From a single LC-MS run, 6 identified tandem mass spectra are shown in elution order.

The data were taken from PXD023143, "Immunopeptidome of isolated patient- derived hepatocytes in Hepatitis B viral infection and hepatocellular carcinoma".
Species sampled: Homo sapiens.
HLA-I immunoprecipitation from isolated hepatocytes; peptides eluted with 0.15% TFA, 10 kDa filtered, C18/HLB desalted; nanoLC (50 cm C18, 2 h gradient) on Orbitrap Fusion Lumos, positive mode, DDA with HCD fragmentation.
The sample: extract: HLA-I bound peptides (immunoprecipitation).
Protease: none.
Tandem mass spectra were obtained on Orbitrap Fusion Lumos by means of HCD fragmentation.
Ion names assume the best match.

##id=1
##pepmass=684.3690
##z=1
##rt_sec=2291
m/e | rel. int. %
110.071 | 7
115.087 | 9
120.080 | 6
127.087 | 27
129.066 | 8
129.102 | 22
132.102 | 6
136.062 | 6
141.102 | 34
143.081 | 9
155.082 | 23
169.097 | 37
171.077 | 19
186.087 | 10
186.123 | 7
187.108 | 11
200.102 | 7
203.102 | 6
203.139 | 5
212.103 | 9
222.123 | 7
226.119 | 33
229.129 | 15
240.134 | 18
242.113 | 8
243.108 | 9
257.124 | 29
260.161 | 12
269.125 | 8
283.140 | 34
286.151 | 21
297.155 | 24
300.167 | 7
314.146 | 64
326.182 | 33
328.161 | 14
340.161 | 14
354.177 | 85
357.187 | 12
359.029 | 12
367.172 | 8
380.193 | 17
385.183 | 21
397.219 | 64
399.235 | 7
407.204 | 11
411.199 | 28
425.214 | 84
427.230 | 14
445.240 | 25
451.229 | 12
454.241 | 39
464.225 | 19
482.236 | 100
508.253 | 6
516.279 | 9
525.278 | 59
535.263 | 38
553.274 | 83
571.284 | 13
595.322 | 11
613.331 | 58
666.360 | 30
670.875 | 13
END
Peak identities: 132.102: y1 +L, 203.139: y2 +A, 260.161: y3 +G, 445.240: y6 +GGA, 516.279: y7 +A, 613.331: y8 +P, 169.097: b2 +AP, 240.134: b3 +A, 297.155: b4 +G, 354.177: b5 +G, 425.214: b6 +A, 482.236: b7 +G, 553.274: b8 +A, 407.204: b6-H2O, 464.225: b7-H2O, 535.263: b8-H2O, 141.102: a2, 326.182: a5, 397.219: a6, 454.241: a7, 525.278: a8, 666.360: prec-H2O, 129.066: int AG, 186.087: int AGG, 200.102: int AGA, 226.119: int PAG, 243.108: int GGAG, 257.124: int AGGA, 283.140: int PAGG, 411.199: int PAGGAG
Leading candidate: APAGGAGAL (0.99)
Modifications: none
Calculated mass: 683.3602 Da
Explained intensity: 69%
Backbone bonds with an ion: 8 of 8
Species: Homo sapiens

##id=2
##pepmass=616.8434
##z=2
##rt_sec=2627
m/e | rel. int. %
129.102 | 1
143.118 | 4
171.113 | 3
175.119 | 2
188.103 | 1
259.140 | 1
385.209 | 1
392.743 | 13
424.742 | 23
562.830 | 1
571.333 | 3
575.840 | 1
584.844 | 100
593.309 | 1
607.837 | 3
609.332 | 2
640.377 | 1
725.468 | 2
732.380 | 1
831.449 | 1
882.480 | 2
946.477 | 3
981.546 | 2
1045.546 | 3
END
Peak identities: 175.119: y1 +R, 593.309: y5, 424.742: y7 2+ +VR, 171.113: b2 +AV, 385.209: b4 +VD, 640.377: b6 +VR, 259.140: y2-NH3, 732.380: y6-NH3, 831.449: y7-NH3, 392.743: y7-CH4SO 2+, 946.477: y8-NH3, 1045.546: y9-NH3, 143.118: a2, 584.844: prec-CH4SO 2+, 607.837: prec-H2O 2+
Leading candidate: AVVDVRIGM[Oxidation]TR (0.90)
Modifications: oxidation on M9
Calculated mass: 1231.6707 Da
Explained intensity: 92%
Backbone bonds with an ion: 4 of 10
Species: Homo sapiens

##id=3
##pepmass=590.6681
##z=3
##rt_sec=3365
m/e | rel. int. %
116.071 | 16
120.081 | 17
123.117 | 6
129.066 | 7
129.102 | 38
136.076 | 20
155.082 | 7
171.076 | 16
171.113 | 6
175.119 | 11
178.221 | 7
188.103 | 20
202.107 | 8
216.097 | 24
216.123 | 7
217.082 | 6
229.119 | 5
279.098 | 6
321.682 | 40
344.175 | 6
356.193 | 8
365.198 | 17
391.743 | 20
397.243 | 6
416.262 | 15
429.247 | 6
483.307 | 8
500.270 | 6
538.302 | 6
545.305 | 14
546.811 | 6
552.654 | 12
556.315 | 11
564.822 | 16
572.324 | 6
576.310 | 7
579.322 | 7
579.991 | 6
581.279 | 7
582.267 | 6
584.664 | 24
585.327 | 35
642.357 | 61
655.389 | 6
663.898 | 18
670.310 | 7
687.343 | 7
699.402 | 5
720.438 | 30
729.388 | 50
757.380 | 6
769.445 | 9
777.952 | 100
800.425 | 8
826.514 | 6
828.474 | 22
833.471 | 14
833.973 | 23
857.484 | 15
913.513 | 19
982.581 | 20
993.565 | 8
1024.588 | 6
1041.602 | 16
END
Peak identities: 175.119: y1 +R, 416.262: y3 +IQ, 545.305: y4 +E, 642.357: y5 +P, 321.682: y5 2+, 729.388: y6 +S, 365.198: y6 2+, 857.484: y7 +K, 429.247: y7 2+, 663.898: y11 2+, 720.438: y12 2+ +L, 777.952: y13 2+ +D, 828.474: y14 2+ +T, 552.654: y14 3+, 216.097: b2 +NT, 687.343: b6, 344.175: b6 2+, 800.425: b7 +I, 913.513: b8 +L, 1041.602: b9 +K, 564.822: b10 2+ +S, 356.193: y6-H2O 2+, 655.389: y11-NH3 2+, 769.445: y13-NH3 2+, 670.310: b6-NH3, 1024.588: b9-NH3, 556.315: b10-NH3 2+, 188.103: a2, 584.664: prec-H2O 3+, 217.082: int TD, 229.119: int DL
Leading candidate: NTDLSRILKSPEIQR (0.99)
Modifications: none
Calculated mass: 1768.9795 Da
Explained intensity: 62%
Backbone bonds with an ion: 12 of 14
Species: Homo sapiens

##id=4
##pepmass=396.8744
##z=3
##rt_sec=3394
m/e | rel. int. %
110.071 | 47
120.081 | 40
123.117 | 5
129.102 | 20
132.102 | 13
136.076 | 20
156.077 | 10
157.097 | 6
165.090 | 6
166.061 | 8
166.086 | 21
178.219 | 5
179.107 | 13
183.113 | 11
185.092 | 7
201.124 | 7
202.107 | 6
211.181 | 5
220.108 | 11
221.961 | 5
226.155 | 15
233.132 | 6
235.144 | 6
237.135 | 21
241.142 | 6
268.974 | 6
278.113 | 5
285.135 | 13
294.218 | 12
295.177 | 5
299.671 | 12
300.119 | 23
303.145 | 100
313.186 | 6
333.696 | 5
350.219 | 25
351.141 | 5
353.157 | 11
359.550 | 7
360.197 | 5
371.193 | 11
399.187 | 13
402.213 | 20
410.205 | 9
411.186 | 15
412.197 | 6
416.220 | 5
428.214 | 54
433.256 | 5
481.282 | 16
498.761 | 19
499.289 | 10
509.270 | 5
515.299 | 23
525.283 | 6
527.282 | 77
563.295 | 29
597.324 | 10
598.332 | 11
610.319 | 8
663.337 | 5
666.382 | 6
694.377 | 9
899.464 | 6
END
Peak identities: 166.086: y1 +F, 303.145: y2 +H, 402.213: y3 +V, 515.299: y4 +L, 226.155: b2 +KP, 313.186: b3 +S, 157.097: b3 2+, 428.214: b4 +D, 527.282: b5 +V, 285.135: y2-H2O, 598.332: y5-CH4SO, 899.464: y8-CH4SO, 295.177: b3-H2O, 410.205: b4-H2O, 411.186: b4-NH3, 509.270: b5-H2O, 610.319: b6-CH4SO, 499.289: a5, 185.092: int PS, 237.135: int VH, 300.119: int PSD, 350.219: int LVH, 360.197: int VM[Oxidation]L, 399.187: int PSDV, 110.071: Imm-H, 120.081: Imm-F
Leading candidate: KPSDVM[Oxidation]LVHF (0.99)
Modifications: oxidation on M6
Calculated mass: 1187.6009 Da
Explained intensity: 62%
Backbone bonds with an ion: 8 of 9
Species: Homo sapiens

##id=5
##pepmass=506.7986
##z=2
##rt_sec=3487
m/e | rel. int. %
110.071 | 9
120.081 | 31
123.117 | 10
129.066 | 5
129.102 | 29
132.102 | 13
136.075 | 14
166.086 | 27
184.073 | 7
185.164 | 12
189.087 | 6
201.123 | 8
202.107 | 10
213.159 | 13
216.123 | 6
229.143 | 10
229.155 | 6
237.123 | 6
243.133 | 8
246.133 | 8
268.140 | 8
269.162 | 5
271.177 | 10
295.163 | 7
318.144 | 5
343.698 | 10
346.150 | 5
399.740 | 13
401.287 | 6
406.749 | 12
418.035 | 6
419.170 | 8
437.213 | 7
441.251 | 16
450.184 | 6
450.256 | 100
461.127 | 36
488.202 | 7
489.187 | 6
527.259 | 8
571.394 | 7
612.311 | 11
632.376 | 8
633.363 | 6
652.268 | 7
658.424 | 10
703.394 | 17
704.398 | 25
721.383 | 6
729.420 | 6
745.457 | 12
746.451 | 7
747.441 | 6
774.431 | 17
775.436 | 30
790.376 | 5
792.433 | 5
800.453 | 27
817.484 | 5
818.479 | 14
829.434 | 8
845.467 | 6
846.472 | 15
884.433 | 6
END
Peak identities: 132.102: y1 +L, 401.287: y3 +IR, 571.394: y5 +GI, 658.424: y6 +S, 745.457: y7 +S, 268.140: b2 +[Gln->pyro-Glu]-QR, 612.311: b6, 441.251: b8 2+ +IR, 271.177: y2-NH3
Leading candidate: [Gln->pyro-Glu]-QRSSGIIRL (0.90)
Modifications: cyclisation to pyroglutamate on the N-terminus
Calculated mass: 1011.5825 Da
Explained intensity: 12%
Backbone bonds with an ion: 5 of 8
Species: Homo sapiens

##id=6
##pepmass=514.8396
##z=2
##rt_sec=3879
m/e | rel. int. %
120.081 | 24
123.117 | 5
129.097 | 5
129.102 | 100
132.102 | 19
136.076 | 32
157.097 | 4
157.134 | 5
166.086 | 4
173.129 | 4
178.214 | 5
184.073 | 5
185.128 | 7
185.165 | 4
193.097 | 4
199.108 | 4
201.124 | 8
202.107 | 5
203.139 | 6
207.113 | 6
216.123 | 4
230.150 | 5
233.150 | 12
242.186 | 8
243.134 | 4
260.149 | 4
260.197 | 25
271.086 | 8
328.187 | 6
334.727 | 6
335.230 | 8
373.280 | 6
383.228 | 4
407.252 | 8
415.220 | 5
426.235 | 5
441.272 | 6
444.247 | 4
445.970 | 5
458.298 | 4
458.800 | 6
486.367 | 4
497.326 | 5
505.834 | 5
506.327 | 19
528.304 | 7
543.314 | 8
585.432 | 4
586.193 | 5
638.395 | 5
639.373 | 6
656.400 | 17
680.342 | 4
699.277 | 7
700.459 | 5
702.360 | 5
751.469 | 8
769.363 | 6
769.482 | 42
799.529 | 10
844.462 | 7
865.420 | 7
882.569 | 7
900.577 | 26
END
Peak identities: 132.102: y1 +L, 260.197: y2 +K, 373.280: y3 +L, 486.367: y4 +L, 585.432: y5 +V, 700.459: y6 +D, 799.529: y7 +V, 900.577: y8 +T, 230.150: b2 +KT, 444.247: b4 +VD, 543.314: b5 +V, 656.400: b6 +L, 769.482: b7 +L, 242.186: y2-H2O, 882.569: y8-H2O, 426.235: b4-H2O, 639.373: b6-NH3, 751.469: b7-H2O, 505.834: prec-H2O 2+, 506.327: prec-NH3 2+, 328.187: int DVL, 415.220: int TVDV, 441.272: int DVLL
Leading candidate: KTVDVLLKL (0.99)
Modifications: none
Calculated mass: 1027.6641 Da
Explained intensity: 40%
Backbone bonds with an ion: 8 of 8
Species: Homo sapiens